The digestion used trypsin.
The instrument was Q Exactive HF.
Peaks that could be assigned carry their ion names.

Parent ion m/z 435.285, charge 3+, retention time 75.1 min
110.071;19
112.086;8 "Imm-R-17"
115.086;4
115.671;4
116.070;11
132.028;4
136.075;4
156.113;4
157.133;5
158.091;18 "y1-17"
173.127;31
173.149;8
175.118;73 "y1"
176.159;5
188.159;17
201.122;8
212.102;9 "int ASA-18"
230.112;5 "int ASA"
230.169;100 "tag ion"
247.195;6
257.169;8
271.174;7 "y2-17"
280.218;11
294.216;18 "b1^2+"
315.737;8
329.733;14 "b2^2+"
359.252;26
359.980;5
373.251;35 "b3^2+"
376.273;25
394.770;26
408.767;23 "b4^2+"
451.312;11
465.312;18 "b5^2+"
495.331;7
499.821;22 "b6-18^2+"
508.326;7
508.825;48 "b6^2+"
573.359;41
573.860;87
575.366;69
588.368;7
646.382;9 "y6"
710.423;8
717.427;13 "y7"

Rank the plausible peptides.
(tmt)-K(tmt)ASAISIR - 95%

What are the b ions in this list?
b1, b2, b3, b4, b5 and b6.

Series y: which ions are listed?
y1, y6 and y7.

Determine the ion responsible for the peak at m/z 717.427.
The annotation at m/z 717.427 is y7, which stands for the last 7 residues (ASAISIR), charge 1+.

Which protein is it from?
PEST proteolytic signal-containing nuclear protein (Pcnp, Q6P8I4, Mus musculus), residues 82 to 89 (not unique: other genes encoding it, 1).